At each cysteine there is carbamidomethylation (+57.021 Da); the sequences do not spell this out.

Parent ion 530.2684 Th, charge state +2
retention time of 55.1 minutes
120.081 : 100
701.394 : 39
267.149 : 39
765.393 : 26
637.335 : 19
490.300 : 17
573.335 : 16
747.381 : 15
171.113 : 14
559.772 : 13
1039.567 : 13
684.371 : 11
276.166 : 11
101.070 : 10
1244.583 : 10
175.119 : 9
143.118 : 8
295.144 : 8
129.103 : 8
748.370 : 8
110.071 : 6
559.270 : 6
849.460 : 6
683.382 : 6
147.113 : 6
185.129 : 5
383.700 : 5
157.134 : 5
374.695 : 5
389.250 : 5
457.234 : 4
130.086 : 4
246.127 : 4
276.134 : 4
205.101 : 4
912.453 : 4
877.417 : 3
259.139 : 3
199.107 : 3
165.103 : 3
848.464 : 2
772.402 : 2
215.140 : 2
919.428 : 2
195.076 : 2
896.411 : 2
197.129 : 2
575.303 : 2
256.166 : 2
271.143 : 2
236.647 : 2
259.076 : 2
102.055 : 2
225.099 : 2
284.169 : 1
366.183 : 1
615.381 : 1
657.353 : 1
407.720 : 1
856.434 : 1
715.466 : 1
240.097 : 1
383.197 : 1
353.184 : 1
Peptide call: FFQM[Oxidation]TLTR (prob. 99%)
Modified residues: oxidation on M4
Chemical formula: C48H74N12O13S
Calculated mass: 1058.5219 Da
Precursor error: +0.3 ppm
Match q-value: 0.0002
Measured neutral mass: 1058.522 Da
Residues the ladder does not order: none
Fragment ions:
120.081 : 100 [imm. F]
701.394 : 39 [y(6)-64]
267.149 : 39 [a(2)]
765.393 : 26 [y(6)]
637.335 : 19 [y(5)]
490.300 : 17 [y(4)]
573.335 : 16 [y(5)-64]
747.381 : 15 [y(6)-18]
171.113 : 14 [unknown]
559.772 : 13 [unknown]
1039.567 : 13 [unknown]
684.371 : 11 [unknown]
276.166 : 11 [y(2)]
101.070 : 10 [imm. Q]
1244.583 : 10 [unknown]
175.119 : 9 [y(1)]
143.118 : 8 [unknown]
295.144 : 8 [b(2)]
129.103 : 8 [unknown]
748.370 : 8 [y(6)-17]
110.071 : 6 [unknown]
559.270 : 6 [unknown]
849.460 : 6 [unknown]
683.382 : 6 [unknown]
147.113 : 6 [unknown]
185.129 : 5 [unknown]
383.700 : 5 [unknown]
157.134 : 5 [unknown]
374.695 : 5 [unknown]
389.250 : 5 [y(3)]
457.234 : 4 [unknown]
130.086 : 4 [unknown]
246.127 : 4 [unknown]
276.134 : 4 [internal-FQ]
205.101 : 4 [unknown]
912.453 : 4 [y(7)]
877.417 : 3 [unknown]
259.139 : 3 [y(2)-17]
199.107 : 3 [unknown]
165.103 : 3 [unknown]
848.464 : 2 [y(7)-64]
772.402 : 2 [unknown]
215.140 : 2 [internal-TL]
919.428 : 2 [unknown]
195.076 : 2 [unknown]
896.411 : 2 [unknown]
197.129 : 2 [internal-TL-18]
575.303 : 2 [unknown]
256.166 : 2 [unknown]
271.143 : 2 [unknown]
236.647 : 2 [y(4)-18(2+)]
259.076 : 2 [unknown]
102.055 : 2 [unknown]
225.099 : 2 [unknown]
284.169 : 1 [unknown]
366.183 : 1 [unknown]
615.381 : 1 [unknown]
657.353 : 1 [unknown]
407.720 : 1 [unknown]
856.434 : 1 [unknown]
715.466 : 1 [unknown]
240.097 : 1 [unknown]
383.197 : 1 [y(6)(2+)]
353.184 : 1 [unknown]

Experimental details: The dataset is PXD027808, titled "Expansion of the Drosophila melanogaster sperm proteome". Sampled organism(s): Drosophila melanogaster. The sample: strain: w1118; material: sperm from seminal vesicles; time: 7 days old; medium: cornmeal medium. The digestion used trypsin. Mass spectrometer used: Q Exactive.